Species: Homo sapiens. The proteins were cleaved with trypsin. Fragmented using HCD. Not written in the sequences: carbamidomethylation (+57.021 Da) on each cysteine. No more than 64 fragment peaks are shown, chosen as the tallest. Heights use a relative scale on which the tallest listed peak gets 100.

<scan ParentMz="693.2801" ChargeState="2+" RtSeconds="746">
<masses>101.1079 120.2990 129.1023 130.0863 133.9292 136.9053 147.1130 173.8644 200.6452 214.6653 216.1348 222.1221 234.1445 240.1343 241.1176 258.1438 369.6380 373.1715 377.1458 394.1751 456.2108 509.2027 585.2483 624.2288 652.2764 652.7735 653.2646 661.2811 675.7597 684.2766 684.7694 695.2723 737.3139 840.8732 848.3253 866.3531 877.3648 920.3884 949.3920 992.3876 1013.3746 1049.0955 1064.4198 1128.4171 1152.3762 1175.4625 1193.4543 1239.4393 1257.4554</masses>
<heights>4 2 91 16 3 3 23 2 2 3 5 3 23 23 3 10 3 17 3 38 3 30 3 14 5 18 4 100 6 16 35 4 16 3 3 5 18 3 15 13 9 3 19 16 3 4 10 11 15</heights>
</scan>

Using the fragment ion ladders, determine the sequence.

The uncharged mass of the precursor at m/z 693.2801 (2+) is 1384.546 Da.

The y ions, taken from the C-terminus, build up from water plus a proton (19.018):
y1 147.1130: +128.0952 = K
y2 234.1445: +87.0315 = S
y3 394.1751: +160.0306 = C(+57.02)
y4 509.2027: +115.0276 = D
y5 624.2288: +115.0261 = D
y6 737.3139: +113.0851 = L/I
y7 866.3531: +129.0392 = E
y9 1128.4171: +262.0640 = tentatively D + M(+15.99), or M + M, order unknown
y10 1257.4554: +129.0383 = E
Going from the last y ion to the whole peptide (MH+): 128.10 = K

The b ions, taken from the N-terminus, build up from a proton (1.007):
b2 258.1438: +257.1365 = tentatively E + K, or R + T, order unknown
b3 373.1715: +115.0277 = D
b(n) 877.3648: +504.1933 = an unassigned stretch
b(n) 992.3876: +115.0228 = D
b(n) 1239.4393: +247.0517 = tentatively C(+57.02) + S, order unknown
From: last b ion; to: whole peptide (MH+ - H2O); difference: 128.10 = K

Given the precursor mass, the b ion at 373.1715 and the y ion at 866.3531 break bonds that are 147.04 apart: M(+15.99)

It matches KEDM[Oxidation]ELDDCSK, which is 1384.549 Da by calculation. These steps cannot tell L from I.

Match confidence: secure, 99%
Annotated peaks: 101.1079 [a1] | 129.1023 [y1-H2O] | 130.0863 [y1-NH3] | 147.1130 [y1] | 216.1348 [y2-H2O] | 234.1445 [y2] | 240.1343 [b2-H2O] | 241.1176 [b2-NH3] | 258.1438 [b2] | 373.1715 [b3] | 377.1458 [y3-NH3] | 394.1751 [y3] | 456.2108 [b4-CH4SO] | 509.2027 [y4] | 585.2483 [b5-CH4SO] | 624.2288 [y5] | 661.2811 [precursor-CH4SO++] | 684.2766 [precursor-H2O++] | 684.7694 [precursor-NH3++] | 737.3139 [y6] | 866.3531 [y7] | 877.3648 [b7] | 949.3920 [y8-CH4SO] | 992.3876 [b8] | 1064.4198 [y9-CH4SO] | 1128.4171 [y9] | 1193.4543 [y10-CH4SO] | 1239.4393 [b10] | 1257.4554 [y10]